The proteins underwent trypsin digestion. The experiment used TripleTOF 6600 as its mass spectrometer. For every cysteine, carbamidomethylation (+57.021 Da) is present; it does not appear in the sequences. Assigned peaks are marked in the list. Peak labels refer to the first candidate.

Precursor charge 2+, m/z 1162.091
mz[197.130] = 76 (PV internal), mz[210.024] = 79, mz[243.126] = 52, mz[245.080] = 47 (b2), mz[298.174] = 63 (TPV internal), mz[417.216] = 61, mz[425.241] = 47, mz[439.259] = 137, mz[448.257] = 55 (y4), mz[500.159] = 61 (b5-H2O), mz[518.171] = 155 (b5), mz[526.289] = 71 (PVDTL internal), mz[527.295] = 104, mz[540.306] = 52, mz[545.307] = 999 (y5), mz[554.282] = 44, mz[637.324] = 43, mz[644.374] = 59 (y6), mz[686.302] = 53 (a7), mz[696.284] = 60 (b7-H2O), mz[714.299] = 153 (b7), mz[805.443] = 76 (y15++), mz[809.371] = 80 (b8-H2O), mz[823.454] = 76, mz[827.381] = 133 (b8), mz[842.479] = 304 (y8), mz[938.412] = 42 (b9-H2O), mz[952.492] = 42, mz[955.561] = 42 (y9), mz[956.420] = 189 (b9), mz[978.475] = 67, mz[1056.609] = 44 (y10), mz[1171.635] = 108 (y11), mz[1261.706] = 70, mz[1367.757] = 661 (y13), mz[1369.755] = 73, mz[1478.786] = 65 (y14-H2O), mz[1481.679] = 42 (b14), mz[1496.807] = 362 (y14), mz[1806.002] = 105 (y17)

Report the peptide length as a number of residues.
It contains 22 residues.

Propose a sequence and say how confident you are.
  DEGDTPVIEPVDTLPTVPPGFK, firm